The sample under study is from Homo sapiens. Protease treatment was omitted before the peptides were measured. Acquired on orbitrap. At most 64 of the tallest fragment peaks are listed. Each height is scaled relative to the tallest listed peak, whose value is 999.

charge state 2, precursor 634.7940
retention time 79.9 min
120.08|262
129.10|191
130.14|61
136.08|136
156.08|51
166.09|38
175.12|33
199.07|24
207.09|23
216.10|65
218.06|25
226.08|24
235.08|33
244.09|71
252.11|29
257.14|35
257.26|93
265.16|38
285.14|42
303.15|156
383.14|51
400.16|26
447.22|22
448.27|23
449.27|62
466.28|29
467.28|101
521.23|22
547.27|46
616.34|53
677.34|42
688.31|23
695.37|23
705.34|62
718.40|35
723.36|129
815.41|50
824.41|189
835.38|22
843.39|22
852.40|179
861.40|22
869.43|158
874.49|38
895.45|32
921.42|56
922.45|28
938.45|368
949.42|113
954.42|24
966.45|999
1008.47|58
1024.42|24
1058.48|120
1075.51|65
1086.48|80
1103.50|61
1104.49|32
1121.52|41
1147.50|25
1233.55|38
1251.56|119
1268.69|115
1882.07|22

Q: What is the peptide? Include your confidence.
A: NEFRASFNHF
Est. probability: 99%

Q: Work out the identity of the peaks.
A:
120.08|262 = immonium F
129.10|191 = unassigned
130.14|61 = unassigned
136.08|136 = unassigned
156.08|51 = unassigned
166.09|38 = y1
175.12|33 = unassigned
199.07|24 = unassigned
207.09|23 = unassigned
216.10|65 = a2
218.06|25 = unassigned
226.08|24 = b2-H2O
235.08|33 = unassigned
244.09|71 = b2
252.11|29 = NH internal
257.14|35 = unassigned
257.26|93 = unassigned
265.16|38 = unassigned
285.14|42 = y2-H2O
303.15|156 = y2
383.14|51 = unassigned
400.16|26 = y3-NH3
447.22|22 = unassigned
448.27|23 = unassigned
449.27|62 = unassigned
466.28|29 = unassigned
467.28|101 = unassigned
521.23|22 = unassigned
547.27|46 = b4
616.34|53 = unassigned
677.34|42 = a6
688.31|23 = b6-NH3
695.37|23 = unassigned
705.34|62 = b6
718.40|35 = unassigned
723.36|129 = unassigned
815.41|50 = unassigned
824.41|189 = a7
835.38|22 = b7-NH3
843.39|22 = unassigned
852.40|179 = b7
861.40|22 = y7-NH3
869.43|158 = unassigned
874.49|38 = unassigned
895.45|32 = unassigned
921.42|56 = unassigned
922.45|28 = unassigned
938.45|368 = a8
949.42|113 = b8-NH3
954.42|24 = unassigned
966.45|999 = b8
1008.47|58 = y8-NH3
1024.42|24 = unassigned
1058.48|120 = unassigned
1075.51|65 = a9
1086.48|80 = b9-NH3
1103.50|61 = b9
1104.49|32 = unassigned
1121.52|41 = unassigned
1147.50|25 = unassigned
1233.55|38 = unassigned
1251.56|119 = unassigned
1268.69|115 = unassigned
1882.07|22 = unassigned

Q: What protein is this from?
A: Alpha-actinin-1 (ACTN1, P12814), residues 749 to 758 (other genes whose proteins hold it: 2).